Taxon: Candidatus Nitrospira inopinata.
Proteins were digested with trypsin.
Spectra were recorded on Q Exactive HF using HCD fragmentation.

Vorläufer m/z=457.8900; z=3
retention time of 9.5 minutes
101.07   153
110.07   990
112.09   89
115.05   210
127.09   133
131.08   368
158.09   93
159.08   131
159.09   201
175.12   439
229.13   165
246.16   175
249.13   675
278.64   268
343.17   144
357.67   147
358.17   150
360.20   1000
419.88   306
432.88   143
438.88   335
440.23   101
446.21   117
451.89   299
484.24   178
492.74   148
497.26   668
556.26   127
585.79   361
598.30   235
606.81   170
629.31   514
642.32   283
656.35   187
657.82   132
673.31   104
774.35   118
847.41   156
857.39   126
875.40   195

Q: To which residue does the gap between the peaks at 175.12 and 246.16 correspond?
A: The residue matching the gap of 71.04 is alanine (A), residue mass 71.04.

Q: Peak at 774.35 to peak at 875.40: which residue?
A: That is a gap of 101.05, so it matches threonine (T) (residue mass 101.05).

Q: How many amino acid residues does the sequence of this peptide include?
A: The peptide is 12 residues long.

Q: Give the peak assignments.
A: 360.20 is y3, 110.07 is Imm-H, 249.13 is y4^2+, 497.26 is y4, 629.31 is y10^2+, 175.12 is y1, 585.79 is y9^2+, 438.88 is y11^3+, 419.88 is y10^3+, 451.89 is precursor-H2O^3+, 598.30 is y5, 115.05 is b2, 159.09 is Imm-W, 875.40 is b8, 484.24 is y8-NH3^2+, 246.16 is y2, 229.13 is y2-NH3, 847.41 is a8, 343.17 is y3-NH3, 657.82 is y11^2+, 857.39 is b8-H2O, 774.35 is b7, 673.31 is b6, 158.09 is y1-NH3, 112.09 is Imm-R-NH3

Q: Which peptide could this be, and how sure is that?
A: GGSWRETTHNAR (prob. 0.99)